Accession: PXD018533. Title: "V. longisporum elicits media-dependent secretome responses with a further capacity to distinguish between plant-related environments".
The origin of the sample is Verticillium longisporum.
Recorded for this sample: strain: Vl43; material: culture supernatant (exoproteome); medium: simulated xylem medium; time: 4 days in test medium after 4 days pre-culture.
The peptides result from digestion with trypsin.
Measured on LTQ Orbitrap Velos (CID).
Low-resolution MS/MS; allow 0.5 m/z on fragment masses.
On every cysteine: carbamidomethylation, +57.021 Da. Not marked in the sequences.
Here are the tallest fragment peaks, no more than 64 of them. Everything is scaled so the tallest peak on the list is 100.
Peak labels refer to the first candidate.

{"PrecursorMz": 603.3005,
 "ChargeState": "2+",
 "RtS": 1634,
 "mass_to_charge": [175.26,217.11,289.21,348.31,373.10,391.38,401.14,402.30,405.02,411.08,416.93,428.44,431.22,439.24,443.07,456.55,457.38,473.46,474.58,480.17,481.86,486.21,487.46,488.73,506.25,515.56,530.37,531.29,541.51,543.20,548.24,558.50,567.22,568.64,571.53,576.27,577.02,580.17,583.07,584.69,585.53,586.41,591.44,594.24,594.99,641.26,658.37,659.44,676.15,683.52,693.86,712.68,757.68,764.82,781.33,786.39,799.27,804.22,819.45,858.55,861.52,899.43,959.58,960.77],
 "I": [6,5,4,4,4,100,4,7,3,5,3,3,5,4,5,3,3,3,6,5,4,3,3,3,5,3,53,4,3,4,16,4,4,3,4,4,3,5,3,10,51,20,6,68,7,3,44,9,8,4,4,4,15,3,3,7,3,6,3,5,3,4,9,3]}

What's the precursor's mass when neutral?
1204.586 Da, where the mass equals 2 times (m/z − 1.00728).

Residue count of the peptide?
11 residues long.

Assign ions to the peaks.
  175.26 y(1)
  289.21 y(2)
  402.30 y(3)
  473.46 y(4)
  530.37 y(5)
  658.37 y(6)
  858.55 y(8)
  959.58 y(9)
  348.31 b(3)
  548.24 b(5)
  676.15 b(6)
  431.22 b(4)-H2O
  786.39 b(8)-H2O
  899.43 b(9)-H2O
  594.24 precursor-H2O^2+
  531.29 y(5) 13C
  659.44 y(6) 13C
  960.77 y(9) 13C

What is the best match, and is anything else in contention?
MDTTVQGALNR, probability 99%

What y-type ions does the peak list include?
y1, y2, y3, y4, y5, y6, y8 and y9.

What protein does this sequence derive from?
NLP effector protein 3 like (HYQ45_015656, A0A8I2Z9X0), residues 200 to 210; the same sequence is also encoded elsewhere (other genes: 4).